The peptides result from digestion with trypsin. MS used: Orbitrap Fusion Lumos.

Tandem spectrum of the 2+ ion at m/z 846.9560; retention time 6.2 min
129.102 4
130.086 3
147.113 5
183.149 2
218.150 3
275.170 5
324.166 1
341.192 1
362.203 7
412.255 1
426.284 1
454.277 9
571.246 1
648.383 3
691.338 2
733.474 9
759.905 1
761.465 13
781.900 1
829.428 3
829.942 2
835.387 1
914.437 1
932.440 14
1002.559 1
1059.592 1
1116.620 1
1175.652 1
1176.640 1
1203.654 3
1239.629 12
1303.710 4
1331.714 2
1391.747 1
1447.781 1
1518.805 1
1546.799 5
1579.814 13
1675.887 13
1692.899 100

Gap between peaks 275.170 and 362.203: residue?
Here the gap is 87.033, a match for serine (S) with its residue mass of 87.032.

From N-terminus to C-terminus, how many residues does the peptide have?
Length: 18 residues.

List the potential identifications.
LPSRPPLPGSGGSQSGAK
Reliability: 99%

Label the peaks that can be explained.
129.102 y1-H2O, 130.086 y1-NH3, 147.113 y1, 183.149 a2, 218.150 y2, 275.170 y3, 341.192 int(PSR), 362.203 y4, 426.284 a4, 454.277 b4, 648.383 b6, 691.338 y8, 733.474 a7, 761.465 b7, 781.900 y17-NH3(2+), 835.387 y10, 914.437 y11-H2O, 932.440 y11, 1059.592 b11, 1116.620 b12, 1175.652 a13, 1203.654 b13, 1239.629 y14, 1303.710 a14, 1331.714 b14, 1518.805 a17, 1546.799 b17, 1579.814 y17, 1692.899 parent